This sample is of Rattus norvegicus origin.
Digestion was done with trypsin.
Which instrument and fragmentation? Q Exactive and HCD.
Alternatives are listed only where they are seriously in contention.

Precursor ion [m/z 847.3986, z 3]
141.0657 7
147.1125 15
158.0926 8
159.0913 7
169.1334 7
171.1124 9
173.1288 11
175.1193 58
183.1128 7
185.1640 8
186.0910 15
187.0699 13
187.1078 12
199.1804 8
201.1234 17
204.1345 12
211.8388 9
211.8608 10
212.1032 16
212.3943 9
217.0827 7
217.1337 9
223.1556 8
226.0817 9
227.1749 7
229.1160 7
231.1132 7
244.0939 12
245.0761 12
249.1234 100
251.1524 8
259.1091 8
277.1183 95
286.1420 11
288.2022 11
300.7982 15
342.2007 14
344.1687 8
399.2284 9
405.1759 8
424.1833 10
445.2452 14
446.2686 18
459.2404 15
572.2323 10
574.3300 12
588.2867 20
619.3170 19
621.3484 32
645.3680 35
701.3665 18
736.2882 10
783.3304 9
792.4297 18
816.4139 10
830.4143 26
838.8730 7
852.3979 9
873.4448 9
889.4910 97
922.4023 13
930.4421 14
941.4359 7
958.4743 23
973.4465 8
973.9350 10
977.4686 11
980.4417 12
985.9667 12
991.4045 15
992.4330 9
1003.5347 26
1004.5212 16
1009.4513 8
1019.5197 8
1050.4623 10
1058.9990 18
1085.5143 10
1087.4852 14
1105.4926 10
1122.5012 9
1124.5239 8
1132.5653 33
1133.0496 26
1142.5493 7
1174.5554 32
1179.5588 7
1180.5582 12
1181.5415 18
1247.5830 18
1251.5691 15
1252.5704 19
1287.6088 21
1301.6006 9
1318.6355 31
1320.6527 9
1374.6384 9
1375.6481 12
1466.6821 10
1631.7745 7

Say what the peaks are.
158.0926  y1-NH3+
175.1193  y1+
249.1234  a2+
259.1091  b2-H2O+
277.1183  b2+
405.1759  FEQ internal
424.1833  b3+
459.2404  y3+
588.2867  y4+
701.3665  y5+
816.4139  y13++
830.4143  y6+
930.4421  y15++
941.4359  y7-NH3+
958.4743  y7+
985.9667  y16-NH3++
1058.9990  y17++
1132.5653  y18++
1174.5554  y9+
1287.6088  y10+
1631.7745  y13+

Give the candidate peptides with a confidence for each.
FEFEQDLSEKLSEQELEFHR
Reliability: 90%

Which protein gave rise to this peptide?
MICOS complex subunit Mic60 (Immt, Q3KR86), residues 459 to 478.